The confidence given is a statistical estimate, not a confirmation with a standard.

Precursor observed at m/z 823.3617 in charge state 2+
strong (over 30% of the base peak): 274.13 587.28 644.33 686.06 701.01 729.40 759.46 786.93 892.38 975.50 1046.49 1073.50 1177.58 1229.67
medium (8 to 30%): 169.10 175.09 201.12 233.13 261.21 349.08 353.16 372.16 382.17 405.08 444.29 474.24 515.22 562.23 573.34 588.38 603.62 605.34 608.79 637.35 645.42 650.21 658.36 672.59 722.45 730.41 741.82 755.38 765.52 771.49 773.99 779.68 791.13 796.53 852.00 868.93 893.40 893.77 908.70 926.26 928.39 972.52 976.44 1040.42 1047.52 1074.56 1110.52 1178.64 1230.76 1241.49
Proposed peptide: SGEMMAM[Oxidation]YAANNIAR (90%); alternatively SGEMM[Oxidation]AMYAANNIAR (5%)
Formula: C66H108N20O23S3; Mass error: +1.8 ppm; Intensity explained: 21%; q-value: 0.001; Protein match: Nitrogenase iron protein (nifH, O34106); Protein positions: 151-165; Species: Trichodesmium erythraeum; Measured neutral mass: 1644.709 Da; Order not shown by the fragments: S1-E3, A6-M7, N11-A14
Fragment annotation (first sequence):
| m/z | ion |
|---|---|
| 175.09 | y(1)+ +R |
| 587.28 | y(5)+ |
| 658.36 | y(6)+ +A |
| 729.40 | y(7)+ +A |
| 892.38 | y(8)+ +Y |
| 1110.52 | y(10)+ +AM[Oxidation] |
| 1241.49 | y(11)+ +M |
| 274.13 | b(3)+ +SGE |
| 405.08 | b(4)+ +M |
| 730.41 | y(7)+ iso1 |
| 893.40 | y(8)+ iso1 |

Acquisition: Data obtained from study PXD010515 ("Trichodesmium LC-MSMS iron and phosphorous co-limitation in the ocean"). Sample origin: Trichodesmium erythraeum IMS101. Digested with trypsin. Spectra from Orbitrap Fusion. MS2 resolution: low (0.5 m/z tolerance).